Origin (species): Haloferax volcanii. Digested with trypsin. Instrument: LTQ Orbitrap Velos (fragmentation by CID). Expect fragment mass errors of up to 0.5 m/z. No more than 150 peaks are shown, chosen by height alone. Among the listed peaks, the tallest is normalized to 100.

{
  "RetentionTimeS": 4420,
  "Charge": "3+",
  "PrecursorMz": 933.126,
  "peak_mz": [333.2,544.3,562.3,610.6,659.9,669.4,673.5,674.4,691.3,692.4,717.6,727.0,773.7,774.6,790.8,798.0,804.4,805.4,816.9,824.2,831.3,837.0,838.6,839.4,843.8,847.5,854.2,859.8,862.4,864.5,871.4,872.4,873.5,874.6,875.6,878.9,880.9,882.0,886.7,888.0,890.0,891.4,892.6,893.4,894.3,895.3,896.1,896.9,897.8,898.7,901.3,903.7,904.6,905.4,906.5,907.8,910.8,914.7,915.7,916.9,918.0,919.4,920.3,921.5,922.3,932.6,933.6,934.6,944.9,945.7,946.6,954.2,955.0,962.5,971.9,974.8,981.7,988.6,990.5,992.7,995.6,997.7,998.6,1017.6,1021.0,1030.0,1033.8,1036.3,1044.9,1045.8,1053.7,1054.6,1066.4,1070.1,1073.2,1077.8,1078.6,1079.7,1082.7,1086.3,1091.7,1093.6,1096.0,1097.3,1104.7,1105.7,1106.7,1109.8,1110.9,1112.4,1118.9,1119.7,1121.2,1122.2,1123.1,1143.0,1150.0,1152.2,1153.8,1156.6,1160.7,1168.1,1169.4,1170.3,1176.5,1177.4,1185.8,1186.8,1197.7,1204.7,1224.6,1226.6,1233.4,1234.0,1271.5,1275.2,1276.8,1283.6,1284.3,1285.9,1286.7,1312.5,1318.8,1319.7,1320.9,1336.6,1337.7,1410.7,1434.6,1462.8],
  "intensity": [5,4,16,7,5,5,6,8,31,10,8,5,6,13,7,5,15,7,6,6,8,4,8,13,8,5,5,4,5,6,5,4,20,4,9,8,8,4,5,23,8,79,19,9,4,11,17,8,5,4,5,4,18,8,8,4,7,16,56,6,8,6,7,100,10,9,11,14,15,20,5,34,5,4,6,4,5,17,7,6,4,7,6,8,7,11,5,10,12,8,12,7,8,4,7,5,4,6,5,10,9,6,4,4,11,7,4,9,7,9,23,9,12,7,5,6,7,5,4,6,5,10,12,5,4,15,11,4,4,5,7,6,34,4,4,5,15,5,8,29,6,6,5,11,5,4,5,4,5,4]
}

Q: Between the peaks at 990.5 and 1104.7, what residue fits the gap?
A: The gap is 114.2, which matches asparagine (N), residue mass 114.0.

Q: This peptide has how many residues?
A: Its length is 26 residues.

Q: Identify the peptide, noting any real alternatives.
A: QVTVEANDGSHVVDLENVSIETQTGR - 99%

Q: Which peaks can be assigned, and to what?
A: 333.2 -> y3 | 562.3 -> y5 | 691.3 -> y6 | 804.4 -> y7 | 891.4 -> y8 | 990.5 -> y9 | 1104.7 -> y10 | 1121.2 -> y21++ | 1185.8 -> y22++ | 1285.9 -> y24++ | 1336.6 -> b13 | 904.6 -> b17++ | 954.2 -> b18++ | 1118.9 -> b21++ | 1169.4 -> b22++ | 1233.4 -> b23++ | 544.3 -> y5-H2O | 873.5 -> y8-H2O | 717.6 -> b14-H2O++ | 944.9 -> b18-H2O++ | 988.6 -> b19-H2O++ | 692.4 -> y6 iso1 | 805.4 -> y7 iso1 | 874.6 -> y8-H2O iso1 | 892.6 -> y8 iso1 | 1105.7 -> y10 iso1 | 1337.7 -> b13 iso1

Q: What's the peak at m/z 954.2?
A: m/z 954.2 corresponds to b18++, i.e. the first 18 residues (QVTVEANDGSHVVDLENV), charge 2+.

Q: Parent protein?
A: Thermosome subunit 2 (cct2, O30560), residues 186 to 211.